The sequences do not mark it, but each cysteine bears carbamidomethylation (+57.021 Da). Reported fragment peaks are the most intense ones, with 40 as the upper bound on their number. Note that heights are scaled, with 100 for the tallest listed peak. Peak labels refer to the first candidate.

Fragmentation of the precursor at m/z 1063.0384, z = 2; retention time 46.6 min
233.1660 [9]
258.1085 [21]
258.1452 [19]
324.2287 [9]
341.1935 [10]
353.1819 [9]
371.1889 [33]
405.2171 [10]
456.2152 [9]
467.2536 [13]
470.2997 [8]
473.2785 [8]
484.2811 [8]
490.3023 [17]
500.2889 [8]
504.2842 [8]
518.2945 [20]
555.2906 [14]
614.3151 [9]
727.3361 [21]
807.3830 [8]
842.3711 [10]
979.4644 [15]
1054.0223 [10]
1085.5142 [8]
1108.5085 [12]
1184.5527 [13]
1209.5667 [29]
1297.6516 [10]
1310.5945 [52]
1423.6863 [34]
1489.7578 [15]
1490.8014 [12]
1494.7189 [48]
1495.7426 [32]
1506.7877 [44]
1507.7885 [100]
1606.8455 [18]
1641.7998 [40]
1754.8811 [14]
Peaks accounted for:
  807.3830 y6
  979.4644 y8
  1108.5085 y9
  1209.5667 y10
  1310.5945 y11
  1423.6863 y12
  1494.7189 y13
  1641.7998 y14
  1754.8811 y15
  258.1085 b2
  371.1889 b3
  484.2811 b4
  353.1819 b3-18
  467.2536 b4-17
  614.3151 b5-17
  1054.0223 p-18^2
Proposed peptide: QELLFALTTETAWESVMR
Est. probability: 99%
Formula: C95H149N23O30S
Share of listed intensity explained: 45%
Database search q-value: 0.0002

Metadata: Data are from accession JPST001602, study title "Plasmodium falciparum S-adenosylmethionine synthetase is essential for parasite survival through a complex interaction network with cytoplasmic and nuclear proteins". Proteins were digested with trypsin. The fragments were produced by HCD.